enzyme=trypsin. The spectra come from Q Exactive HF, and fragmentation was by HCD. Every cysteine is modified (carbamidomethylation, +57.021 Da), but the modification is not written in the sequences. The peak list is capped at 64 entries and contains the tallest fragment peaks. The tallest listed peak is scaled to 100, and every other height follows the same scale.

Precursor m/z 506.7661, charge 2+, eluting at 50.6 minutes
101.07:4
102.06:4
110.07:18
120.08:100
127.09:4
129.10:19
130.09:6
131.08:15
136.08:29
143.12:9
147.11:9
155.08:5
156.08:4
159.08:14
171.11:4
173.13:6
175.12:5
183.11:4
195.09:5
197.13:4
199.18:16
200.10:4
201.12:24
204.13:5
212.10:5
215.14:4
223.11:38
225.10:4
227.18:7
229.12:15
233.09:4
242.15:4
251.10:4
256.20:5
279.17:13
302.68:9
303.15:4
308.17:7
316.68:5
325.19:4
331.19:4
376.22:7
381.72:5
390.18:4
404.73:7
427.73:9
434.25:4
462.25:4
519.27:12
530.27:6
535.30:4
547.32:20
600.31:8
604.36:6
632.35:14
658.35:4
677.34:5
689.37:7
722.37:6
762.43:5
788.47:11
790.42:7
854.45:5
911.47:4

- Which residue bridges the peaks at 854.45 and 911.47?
  The match is glycine (G): gap 57.02, residue mass 57.02.

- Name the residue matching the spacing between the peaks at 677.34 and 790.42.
  It works out to 113.08, which fits leucine or isoleucine (L/I) (residue mass 113.08).

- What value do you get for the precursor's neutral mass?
  1011.518 Da, from (m/z − 1.00728) × 2.

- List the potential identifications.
  TGPNLHGLFG
Reliability: 0.98

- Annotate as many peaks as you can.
  y2 = 223.11 | y5 = 530.27 | y8 = 854.45 | y8 2+ = 427.73 | y9 = 911.47 | b2 = 159.08 | b7 = 677.34 | b8 = 790.42 | a2 = 131.08 | a8 = 762.43 | int. LHG = 308.17 | int. PNL = 325.19 | int. PNLH = 462.25 | int. PNLHG = 519.27 | int. PNLHGL = 632.35 | immonium H = 110.07 | immonium F = 120.08